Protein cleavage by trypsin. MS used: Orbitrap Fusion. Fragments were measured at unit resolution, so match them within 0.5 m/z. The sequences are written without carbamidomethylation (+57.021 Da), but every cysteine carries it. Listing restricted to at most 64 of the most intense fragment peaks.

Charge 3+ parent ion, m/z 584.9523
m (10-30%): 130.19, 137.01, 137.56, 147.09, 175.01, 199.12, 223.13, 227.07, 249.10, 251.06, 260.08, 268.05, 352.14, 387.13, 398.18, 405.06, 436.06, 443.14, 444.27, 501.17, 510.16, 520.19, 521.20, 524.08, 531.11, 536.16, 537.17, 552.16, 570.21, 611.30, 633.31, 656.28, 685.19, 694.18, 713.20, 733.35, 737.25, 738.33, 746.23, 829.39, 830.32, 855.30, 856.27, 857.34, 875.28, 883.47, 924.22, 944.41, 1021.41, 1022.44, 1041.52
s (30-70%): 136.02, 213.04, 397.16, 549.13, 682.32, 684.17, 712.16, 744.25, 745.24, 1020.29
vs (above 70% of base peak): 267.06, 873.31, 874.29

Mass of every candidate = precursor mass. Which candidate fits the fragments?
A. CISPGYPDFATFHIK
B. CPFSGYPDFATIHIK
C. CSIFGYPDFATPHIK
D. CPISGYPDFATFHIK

It's B: CPFSGYPDFATIHIK. Ion types: b and y; matched: 5 for A, 16 for B, 5 for C and 5 for D.

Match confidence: high, 99%
Ions assigned:
y1: 147.09
y2: 260.08
y3: 397.16
y3^2: 199.12
y4: 510.16
y5: 611.30
y6: 682.32
y7: 829.39
y8: 944.41
y9: 1041.52
y9^2: 521.20
b5: 549.13
b6: 712.16
b8: 924.22
b9^2: 536.16
b5-H2O: 531.11
b6-H2O: 694.18
a6: 684.17
b3 or b7^2: 405.06
Imm-Y: 136.02
y3 iso1: 398.18
b6 iso1: 713.20